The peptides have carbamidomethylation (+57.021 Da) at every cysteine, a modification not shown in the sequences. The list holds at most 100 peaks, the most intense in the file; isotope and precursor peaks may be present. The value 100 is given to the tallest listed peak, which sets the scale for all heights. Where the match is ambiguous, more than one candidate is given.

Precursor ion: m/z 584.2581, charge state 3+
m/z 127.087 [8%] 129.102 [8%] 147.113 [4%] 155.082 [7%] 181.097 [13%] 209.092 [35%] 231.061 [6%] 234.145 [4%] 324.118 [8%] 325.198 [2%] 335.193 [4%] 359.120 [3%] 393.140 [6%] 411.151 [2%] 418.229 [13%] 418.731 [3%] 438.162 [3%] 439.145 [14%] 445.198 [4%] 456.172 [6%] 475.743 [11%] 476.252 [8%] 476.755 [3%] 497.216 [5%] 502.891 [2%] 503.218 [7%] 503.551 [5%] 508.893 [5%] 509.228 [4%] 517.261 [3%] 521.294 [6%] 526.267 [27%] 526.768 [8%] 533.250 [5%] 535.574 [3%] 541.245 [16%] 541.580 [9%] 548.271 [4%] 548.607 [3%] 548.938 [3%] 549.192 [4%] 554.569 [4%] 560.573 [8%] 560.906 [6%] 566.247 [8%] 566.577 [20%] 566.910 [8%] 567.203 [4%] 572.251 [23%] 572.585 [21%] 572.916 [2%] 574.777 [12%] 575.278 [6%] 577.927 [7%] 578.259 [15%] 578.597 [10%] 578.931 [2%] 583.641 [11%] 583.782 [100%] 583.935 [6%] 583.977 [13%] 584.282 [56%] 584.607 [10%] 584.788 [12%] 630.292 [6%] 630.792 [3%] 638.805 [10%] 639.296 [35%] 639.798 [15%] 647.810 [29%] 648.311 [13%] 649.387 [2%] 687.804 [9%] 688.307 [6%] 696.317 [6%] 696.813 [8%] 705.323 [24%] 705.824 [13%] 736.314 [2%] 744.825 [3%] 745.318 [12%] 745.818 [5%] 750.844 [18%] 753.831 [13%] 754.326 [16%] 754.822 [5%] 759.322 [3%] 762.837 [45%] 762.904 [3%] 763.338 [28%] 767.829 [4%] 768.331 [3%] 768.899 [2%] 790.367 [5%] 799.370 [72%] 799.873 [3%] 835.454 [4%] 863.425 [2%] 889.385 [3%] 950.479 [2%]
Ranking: {"EPDDQDTDGEKSVTSK": "99%"}
Chemical formula: C69H111N19O34 | Calculated mass: 1749.7541 Da | Intensity explained: 47% | Bonds covered: 12 of 15 | Order not fixed by the main ion series: Q5-D6, G9-E10, S12-V13
Matched peaks: 129.102: y1-H2O; 147.113: y1; 209.092: b2-H2O; 231.061: DD internal; 234.145: y2; 324.118: b3-H2O; 325.198: y6++; 335.193: y3; 359.120: DDQ internal; 418.229: y8++; 418.731: y8++ isotope; 439.145: b4-H2O; 456.172: PDDQ internal; 475.743: y9++; 508.893: y14+++; 509.228: y14+++ isotope; 517.261: y10-H2O++; 521.294: y5; 526.267: y10++; 526.768: y10++ isotope; 541.245: y15+++; 541.580: y15+++ isotope; 567.203: b5-H2O; 574.777: y11-H2O++; 575.278: y11-H2O++ isotope; 578.259: precursor-H2O+++; 578.597: precursor-H2O+++ isotope; 578.931: precursor-H2O+++ 2nd isotope; 638.805: y12-H2O++; 639.296: y12-NH3++; 639.798: y12-NH3++ isotope; 647.810: y12++; 648.311: y12++ isotope; 649.387: y6; 696.317: y13-H2O++; 696.813: y13-NH3++; 705.323: y13++; 705.824: y13++ isotope; 753.831: y14-H2O++; 754.326: y14-NH3++; 754.822: y14-NH3++ isotope; 759.322: b14++; 762.837: y14++; 763.338: y14++ isotope; 835.454: y8; 950.479: y9

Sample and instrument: Experimental condition: run type: standard. MS/MS fragmentation: HCD. Material: synthetic peptides.